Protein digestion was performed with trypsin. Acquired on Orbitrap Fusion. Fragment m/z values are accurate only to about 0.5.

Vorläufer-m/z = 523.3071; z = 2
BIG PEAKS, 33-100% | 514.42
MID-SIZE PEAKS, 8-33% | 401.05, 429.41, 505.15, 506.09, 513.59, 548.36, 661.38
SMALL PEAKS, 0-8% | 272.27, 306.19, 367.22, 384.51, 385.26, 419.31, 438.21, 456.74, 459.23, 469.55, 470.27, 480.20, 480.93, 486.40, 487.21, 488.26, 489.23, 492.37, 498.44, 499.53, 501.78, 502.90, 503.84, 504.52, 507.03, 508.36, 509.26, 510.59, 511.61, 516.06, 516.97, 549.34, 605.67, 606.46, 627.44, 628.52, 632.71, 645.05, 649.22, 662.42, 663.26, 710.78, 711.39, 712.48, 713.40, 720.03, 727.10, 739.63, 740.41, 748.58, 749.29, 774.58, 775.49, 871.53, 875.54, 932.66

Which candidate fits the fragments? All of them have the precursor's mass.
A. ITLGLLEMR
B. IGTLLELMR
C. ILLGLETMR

Option B: IGTLLELMR.

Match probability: 0.99
Ions assigned: 306.19: y2, 367.22: b4-18, 385.26: b4, 419.31: y3, 429.41: y7-18^2, 498.44: b5, 514.42: p-18^2, 548.36: y4, 549.34: y4+i, 661.38: y5, 662.42: y5+i, 712.48: a7, 740.41: b7, 774.58: y6, 775.49: y6+i, 875.54: y7